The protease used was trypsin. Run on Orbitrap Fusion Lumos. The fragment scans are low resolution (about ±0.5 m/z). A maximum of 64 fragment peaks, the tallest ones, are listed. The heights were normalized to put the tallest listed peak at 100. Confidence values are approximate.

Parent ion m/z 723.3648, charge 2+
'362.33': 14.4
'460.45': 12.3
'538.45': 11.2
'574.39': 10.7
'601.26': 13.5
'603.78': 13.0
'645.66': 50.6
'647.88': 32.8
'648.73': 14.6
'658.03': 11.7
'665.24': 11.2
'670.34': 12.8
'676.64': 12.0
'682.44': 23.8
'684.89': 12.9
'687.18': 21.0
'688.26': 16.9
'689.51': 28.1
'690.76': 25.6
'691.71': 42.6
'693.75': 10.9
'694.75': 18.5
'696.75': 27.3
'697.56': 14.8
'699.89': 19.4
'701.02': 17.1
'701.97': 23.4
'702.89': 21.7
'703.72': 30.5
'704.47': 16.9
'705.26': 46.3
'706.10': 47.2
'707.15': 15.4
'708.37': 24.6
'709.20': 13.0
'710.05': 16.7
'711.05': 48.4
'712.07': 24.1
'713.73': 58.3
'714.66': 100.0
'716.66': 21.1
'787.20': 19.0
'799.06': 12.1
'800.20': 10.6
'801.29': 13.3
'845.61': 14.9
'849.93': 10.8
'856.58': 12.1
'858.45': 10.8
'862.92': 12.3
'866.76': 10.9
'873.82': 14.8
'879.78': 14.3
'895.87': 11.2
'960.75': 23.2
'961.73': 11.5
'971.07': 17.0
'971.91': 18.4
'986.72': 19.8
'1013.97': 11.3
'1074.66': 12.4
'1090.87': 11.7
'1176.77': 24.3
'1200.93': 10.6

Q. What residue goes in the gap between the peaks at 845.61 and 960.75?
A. A difference of 115.14 is observed; it matches aspartate (D), residue mass 115.03.

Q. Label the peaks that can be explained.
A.
y4 460.45
y7 +ANA 716.66
y8 +E 845.61
y9 +D 960.75
y11 +SE 1176.77
b10 986.72
b12 +TL 1200.93
y6 or y12^2 645.66
p-18^2 714.66
y9 iso1 961.73

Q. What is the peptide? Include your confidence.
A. GVISEDEANATLAR
Confidence in the match: 99%